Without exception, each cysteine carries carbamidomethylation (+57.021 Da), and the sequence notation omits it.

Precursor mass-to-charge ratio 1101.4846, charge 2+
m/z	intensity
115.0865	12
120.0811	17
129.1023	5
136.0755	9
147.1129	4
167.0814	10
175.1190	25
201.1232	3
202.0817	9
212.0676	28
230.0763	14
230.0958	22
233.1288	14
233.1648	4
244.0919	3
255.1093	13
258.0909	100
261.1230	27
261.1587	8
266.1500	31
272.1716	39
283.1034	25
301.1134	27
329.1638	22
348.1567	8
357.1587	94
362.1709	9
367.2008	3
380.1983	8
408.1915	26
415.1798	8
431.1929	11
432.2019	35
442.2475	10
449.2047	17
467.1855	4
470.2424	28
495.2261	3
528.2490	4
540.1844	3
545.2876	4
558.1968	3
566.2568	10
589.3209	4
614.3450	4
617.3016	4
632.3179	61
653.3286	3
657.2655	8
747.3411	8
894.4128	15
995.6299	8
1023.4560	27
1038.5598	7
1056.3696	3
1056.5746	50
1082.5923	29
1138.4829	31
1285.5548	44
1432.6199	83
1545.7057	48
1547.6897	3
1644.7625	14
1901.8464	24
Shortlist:
1. [+27.9949]-NSAPCVIFFDEFDSLCPR, 85%
2. something unlisted, 15%
Precursor error: -0.5 ppm
Share of listed intensity explained: 69%
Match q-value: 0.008
Source protein: Nuclear valosin-containing protein-like (LOC118267430, A0A2H1WAY0)
Protein's organism: Spodoptera frugiperda
Precursor neutral mass: 2200.955 Da
Residues whose order the peaks leave open: N1-S2, P4-C5
Peak labels: 120.0811 [Imm-F]; 175.1190 [y1+]; 201.1232 [int. SL]; 202.0817 [a2+]; 212.0676 [b2-H2O+]; 230.0763 [b2+]; 230.0958 [int. PC-CO]; 233.1648 [int. IF-CO]; 258.0909 [int. PC]; 261.1587 [int. IF]; 272.1716 [y2+]; 283.1034 [b3-H2O+]; 301.1134 [b3+]; 357.1587 [int. PCV]; 415.1798 [y3-NH3+]; 432.2019 [y3+]; 470.2424 [int. PCVI]; 540.1844 [b5-H2O+]; 545.2876 [y4+]; 558.1968 [b5+]; 632.3179 [y5+]; 657.2655 [b6+]; 747.3411 [y6+]; 894.4128 [y7+]; 1023.4560 [y8+]; 1138.4829 [y9+]; 1285.5548 [y10+]; 1432.6199 [y11+]; 1545.7057 [y12+]; 1644.7625 [y13+]; 1901.8464 [y15+]

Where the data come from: Species listed for the study: Spodoptera frugiperda and Trichoplusia ni. Conditions of this sample: strain: Sf21; material: cells; extract: tryptic peptides, high pH reversed-phase prefractionated; method: MaxQuant Andromeda peak list, HCD FTMS. The digesting enzyme was trypsin. Multiply charged fragments may be listed at their singly charged m/z, since the data were charge-deconvoluted.